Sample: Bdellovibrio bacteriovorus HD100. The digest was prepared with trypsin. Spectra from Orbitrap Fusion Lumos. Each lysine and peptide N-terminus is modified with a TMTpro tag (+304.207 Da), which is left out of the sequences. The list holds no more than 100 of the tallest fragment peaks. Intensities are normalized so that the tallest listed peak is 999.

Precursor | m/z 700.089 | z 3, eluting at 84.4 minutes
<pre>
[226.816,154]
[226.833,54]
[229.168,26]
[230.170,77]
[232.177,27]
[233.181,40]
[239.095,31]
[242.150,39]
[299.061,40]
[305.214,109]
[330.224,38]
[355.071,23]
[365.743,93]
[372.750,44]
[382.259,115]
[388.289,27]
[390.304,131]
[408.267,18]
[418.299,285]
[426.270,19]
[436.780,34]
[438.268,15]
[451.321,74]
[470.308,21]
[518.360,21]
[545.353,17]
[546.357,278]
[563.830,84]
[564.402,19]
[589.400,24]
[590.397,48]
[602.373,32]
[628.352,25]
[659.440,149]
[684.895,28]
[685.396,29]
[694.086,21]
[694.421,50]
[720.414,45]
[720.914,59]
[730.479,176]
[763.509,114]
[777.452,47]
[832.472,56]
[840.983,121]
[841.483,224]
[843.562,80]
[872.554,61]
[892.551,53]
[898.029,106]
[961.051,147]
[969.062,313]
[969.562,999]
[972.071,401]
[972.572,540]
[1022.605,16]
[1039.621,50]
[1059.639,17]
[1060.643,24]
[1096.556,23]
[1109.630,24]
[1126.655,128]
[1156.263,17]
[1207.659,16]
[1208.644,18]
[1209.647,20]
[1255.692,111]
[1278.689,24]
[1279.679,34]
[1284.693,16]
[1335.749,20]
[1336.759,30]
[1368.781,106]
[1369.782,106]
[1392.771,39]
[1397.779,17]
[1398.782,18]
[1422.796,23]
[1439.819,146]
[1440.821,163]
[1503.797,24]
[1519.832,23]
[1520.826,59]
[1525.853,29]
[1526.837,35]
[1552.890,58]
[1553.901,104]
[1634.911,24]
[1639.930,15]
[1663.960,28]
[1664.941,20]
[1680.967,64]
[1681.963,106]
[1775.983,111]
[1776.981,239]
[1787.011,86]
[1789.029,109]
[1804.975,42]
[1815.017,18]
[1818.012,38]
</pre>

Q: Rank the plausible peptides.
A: IQIALESFEGVKR (very strong)

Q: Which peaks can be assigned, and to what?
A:
mz,ion
418.299,b1
546.357,b2
841.483,y12++ isotope
730.479,b4
1440.821,y10 isotope
659.440,b3
1439.819,y10
390.304,a1
1126.655,y7
840.983,y12++
382.259,y4++
763.509,y4
1255.692,y8
305.214,intact tag
1369.782,y9 isotope
1368.781,y9
1681.963,y12 isotope
1553.901,y11 isotope
563.830,y7++
843.562,b5
1680.967,y12
720.914,y10++ isotope
1552.890,y11
832.472,y12-NH3++
892.551,y5
1039.621,y6
694.421,parent-H2O+++ isotope
590.397,y2-NH3
720.414,y10++
1392.771,b10
1336.759,b9 isotope
685.396,y9++ isotope
684.895,y9++
628.352,y8++
589.400,internal GVK
1109.630,y7-NH3
1422.796,y10-NH3
694.086,parent-H2O+++
518.360,a2
1335.749,b9
426.270,internal QIAL
1059.639,b7
1022.605,y6-NH3
438.268,y5-NH3++